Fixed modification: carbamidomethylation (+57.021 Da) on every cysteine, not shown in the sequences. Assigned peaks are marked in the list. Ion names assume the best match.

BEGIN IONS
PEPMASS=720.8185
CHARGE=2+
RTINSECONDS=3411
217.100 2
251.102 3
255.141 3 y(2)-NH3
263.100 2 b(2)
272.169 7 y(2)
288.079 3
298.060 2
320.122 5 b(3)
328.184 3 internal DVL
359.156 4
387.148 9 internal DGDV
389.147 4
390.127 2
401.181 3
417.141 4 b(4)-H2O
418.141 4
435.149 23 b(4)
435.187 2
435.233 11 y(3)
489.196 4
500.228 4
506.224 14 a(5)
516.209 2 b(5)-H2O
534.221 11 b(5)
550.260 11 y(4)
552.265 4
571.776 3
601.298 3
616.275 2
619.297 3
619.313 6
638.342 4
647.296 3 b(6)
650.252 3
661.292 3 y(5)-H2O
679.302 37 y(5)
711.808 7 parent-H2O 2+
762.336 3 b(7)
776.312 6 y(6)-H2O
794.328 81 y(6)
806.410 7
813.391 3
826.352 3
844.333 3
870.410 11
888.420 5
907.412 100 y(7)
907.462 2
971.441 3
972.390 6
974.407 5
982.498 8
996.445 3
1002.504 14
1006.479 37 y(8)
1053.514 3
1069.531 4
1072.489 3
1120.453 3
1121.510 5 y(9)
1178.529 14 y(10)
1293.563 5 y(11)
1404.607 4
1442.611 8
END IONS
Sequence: FDGDVLDEDYPR
Assignment confidence: 99%
Runners-up: none found
Mods: none
Formula: C63H89N15O24
Theoretical neutral mass: 1439.6205 Da
Bonds covered: 10 of 11
Precursor neutral mass: 1439.622 Da

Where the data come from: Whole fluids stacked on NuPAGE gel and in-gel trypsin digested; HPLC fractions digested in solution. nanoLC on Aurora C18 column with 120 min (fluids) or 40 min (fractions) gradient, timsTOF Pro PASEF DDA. Peptides were produced with trypsin as the protease. Data acquired on timsTOF Pro.